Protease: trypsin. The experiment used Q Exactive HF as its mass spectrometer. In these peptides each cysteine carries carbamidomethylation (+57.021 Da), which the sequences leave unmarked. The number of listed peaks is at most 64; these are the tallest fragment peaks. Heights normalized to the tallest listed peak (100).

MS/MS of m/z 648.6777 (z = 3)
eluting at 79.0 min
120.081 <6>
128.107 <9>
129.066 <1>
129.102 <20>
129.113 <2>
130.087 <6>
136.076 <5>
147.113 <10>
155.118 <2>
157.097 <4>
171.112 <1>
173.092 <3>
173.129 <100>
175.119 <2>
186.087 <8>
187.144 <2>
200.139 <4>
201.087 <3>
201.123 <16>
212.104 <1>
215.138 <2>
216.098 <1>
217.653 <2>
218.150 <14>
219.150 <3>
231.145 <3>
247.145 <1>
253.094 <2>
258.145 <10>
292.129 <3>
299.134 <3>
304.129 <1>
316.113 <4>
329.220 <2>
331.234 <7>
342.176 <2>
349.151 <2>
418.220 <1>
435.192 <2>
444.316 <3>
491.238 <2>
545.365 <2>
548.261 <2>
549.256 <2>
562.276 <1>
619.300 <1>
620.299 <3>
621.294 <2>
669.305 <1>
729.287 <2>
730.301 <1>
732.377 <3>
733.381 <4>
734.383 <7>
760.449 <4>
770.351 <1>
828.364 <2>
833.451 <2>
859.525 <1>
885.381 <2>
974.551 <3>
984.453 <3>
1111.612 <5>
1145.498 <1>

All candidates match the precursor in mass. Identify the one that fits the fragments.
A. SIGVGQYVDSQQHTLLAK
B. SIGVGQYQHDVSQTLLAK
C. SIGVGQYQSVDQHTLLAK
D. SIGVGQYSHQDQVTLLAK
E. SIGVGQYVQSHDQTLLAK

Option B.

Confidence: 99%
Fragment ions:
147.113,y1
218.150,y2
331.234,y3
444.316,y4
545.365,y5
760.449,y7
859.525,y8
974.551,y9
1111.612,y10
201.123,b2
258.145,b3
129.102,y1-H2O
130.087,y1-NH3
200.139,y2-H2O
173.129,a2
157.097,int GV
171.112,int IG
186.087,int GQ
187.144,int TL-CO
215.138,int TL
216.098,int SQ
253.094,int HD
292.129,int QY
342.176,int GVGQ
349.151,int GQY
136.076,immonium Y
Likely also present: AEDFVLAMGQGR/2 at m/z 647.32, with y1 175.119, b2 201.087, b3 316.113, y5 548.261, y6 619.300, y7 732.377